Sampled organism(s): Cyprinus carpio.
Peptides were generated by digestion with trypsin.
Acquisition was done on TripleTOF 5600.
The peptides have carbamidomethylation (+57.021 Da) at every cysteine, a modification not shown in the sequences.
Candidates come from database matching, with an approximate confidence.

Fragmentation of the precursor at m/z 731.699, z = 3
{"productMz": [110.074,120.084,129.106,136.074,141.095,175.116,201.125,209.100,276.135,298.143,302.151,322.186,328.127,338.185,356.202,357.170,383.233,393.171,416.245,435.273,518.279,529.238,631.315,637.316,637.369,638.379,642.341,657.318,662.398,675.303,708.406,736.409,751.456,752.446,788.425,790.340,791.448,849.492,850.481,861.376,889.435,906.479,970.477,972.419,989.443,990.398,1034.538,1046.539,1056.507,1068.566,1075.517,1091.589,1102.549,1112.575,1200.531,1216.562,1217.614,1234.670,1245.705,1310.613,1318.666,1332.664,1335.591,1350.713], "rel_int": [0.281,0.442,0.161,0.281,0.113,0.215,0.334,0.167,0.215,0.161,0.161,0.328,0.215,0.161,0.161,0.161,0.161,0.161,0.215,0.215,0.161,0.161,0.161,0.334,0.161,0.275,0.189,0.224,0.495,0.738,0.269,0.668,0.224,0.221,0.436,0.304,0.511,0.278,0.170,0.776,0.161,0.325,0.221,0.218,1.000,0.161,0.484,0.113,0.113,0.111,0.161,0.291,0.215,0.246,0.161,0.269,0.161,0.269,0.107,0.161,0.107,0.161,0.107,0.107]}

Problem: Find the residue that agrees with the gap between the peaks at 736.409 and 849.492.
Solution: The two peaks differ by 113.083; this matches leucine or isoleucine (L/I), residue mass 113.084.

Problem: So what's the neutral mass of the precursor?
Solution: M = (m/z − 1.00728) × 3 = 2192.075 Da.

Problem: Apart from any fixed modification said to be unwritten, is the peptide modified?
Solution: No, there is none to report.

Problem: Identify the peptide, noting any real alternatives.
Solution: AHLLSDVIQNLQADSSYYR (very strong, 99%)

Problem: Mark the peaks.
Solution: 989.443 -> y8; 861.376 -> y7; 675.303 -> y5; 736.409 -> b7; 322.186 -> b3; 790.340 -> y6; 1091.589 -> b10; 110.074 -> immonium H; 136.074 -> immonium Y; 849.492 -> b8; 708.406 -> a7; 1216.562 -> y10; 972.419 -> y8-17; 175.116 -> y1; 416.245 -> b8-18^2+; 435.273 -> b4; 209.100 -> b2; 338.185 -> y2